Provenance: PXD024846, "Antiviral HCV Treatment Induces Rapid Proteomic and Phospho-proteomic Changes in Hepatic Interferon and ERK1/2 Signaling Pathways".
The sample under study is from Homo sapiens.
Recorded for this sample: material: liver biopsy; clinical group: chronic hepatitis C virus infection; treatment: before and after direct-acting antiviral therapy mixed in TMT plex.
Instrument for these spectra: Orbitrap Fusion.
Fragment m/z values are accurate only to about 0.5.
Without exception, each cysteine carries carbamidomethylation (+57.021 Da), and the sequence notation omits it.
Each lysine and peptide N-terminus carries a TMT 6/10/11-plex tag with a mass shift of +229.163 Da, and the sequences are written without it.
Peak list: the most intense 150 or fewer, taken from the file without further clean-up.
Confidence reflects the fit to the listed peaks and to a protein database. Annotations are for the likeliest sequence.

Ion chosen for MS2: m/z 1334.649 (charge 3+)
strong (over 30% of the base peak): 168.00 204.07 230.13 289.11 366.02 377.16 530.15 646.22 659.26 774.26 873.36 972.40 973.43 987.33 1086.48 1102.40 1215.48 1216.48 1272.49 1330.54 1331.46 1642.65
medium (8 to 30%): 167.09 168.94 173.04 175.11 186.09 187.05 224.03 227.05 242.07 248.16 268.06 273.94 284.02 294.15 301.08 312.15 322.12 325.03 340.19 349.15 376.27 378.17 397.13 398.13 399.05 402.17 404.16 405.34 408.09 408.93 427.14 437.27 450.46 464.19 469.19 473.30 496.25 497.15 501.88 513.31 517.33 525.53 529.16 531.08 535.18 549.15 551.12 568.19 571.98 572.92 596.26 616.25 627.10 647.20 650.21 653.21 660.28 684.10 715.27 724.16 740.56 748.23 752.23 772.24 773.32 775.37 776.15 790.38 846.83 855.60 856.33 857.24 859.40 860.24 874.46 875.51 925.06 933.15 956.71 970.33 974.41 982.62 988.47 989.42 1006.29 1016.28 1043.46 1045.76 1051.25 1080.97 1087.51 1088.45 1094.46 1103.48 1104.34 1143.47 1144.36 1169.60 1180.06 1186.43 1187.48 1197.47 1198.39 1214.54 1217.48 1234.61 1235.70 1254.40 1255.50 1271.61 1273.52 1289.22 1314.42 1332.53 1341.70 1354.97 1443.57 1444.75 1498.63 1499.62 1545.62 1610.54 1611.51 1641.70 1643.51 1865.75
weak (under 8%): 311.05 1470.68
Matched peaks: 175.11 is y1 +R; 289.11 is y2 +N; 402.17 is y3 +L; 530.15 is y4 +Q; 659.26 is y5 +E; 772.24 is y6 +I; 859.40 is y7 +S; 987.33 is y8 +Q; 1102.40 is y9 +D; 1215.48 is y10 +I; 1330.54 is y11 +D; 1443.57 is y12 +L; 1641.70 is y14 +PT; 1865.75 is y16 +GS(ph); 377.16 is b1 +F; 646.22 is b4 +PGD; 774.26 is b5 +Q; 873.36 is b6 +V; 972.40 is b7 +V; 1086.48 is b8 +N; 1143.47 is b9 +G; 1214.54 is b10 +A; 1271.61 is b11 +G; 349.15 is a1; 1197.47 is b10-NH3 or y10-H2O; 378.17 is b1 13C; 531.08 is y4 13C; 647.20 is b4 13C; 660.28 is y5 13C; 775.37 is b5 13C; 874.46 is b6 13C; 988.47 is y8 13C; 1087.51 is b8 13C; 1216.48 is y10 13C; 1444.75 is y12 13C
Proposed sequence: FPGDQVVNGAGPELSTGPSPGS(ph)PTLDIDQSIEQLNR
Confidence: 0.45
Not ruled out: FPGDQVVNGAGPELSTGPS(ph)PGSPTLDIDQSIEQLNR (prob. 0.35); FPGDQVVNGAGPELS(ph)TGPSPGSPTLDIDQSIEQLNR (prob. 0.10)
Positional isomers that this scan does not fully resolve.
Protein match: Tensin-3 (TNS3, Q68CZ2)
Protein's organism: Homo sapiens